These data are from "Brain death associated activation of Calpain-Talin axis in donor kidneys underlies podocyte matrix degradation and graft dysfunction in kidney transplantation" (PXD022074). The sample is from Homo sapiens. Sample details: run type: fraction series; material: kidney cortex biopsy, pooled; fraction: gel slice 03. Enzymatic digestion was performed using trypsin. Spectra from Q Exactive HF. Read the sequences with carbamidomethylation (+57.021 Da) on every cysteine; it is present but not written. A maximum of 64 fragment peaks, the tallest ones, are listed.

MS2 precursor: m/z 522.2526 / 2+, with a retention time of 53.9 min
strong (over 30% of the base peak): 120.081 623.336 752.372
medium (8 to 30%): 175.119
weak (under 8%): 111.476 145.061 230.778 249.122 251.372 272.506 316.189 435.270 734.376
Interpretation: SGFEGMFIR, probability 0.99
Modified residues: none | Chemical formula: C47H70N12O13S | Calculated mass: 1042.4906 Da | Precursor error: +0.0 ppm | Bonds covered: 5 of 8 | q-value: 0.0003 | Protein: E3 SUMO-protein ligase RanBP2 (RANBP2, P49792) | Protein positions: 1773-1781 | Protein's organism: Homo sapiens | Observed mass: 1042.491 Da
Annotated peaks: 120.081 immonium F; 145.061 b2; 175.119 y1; 435.270 y3; 623.336 y5; 752.372 y6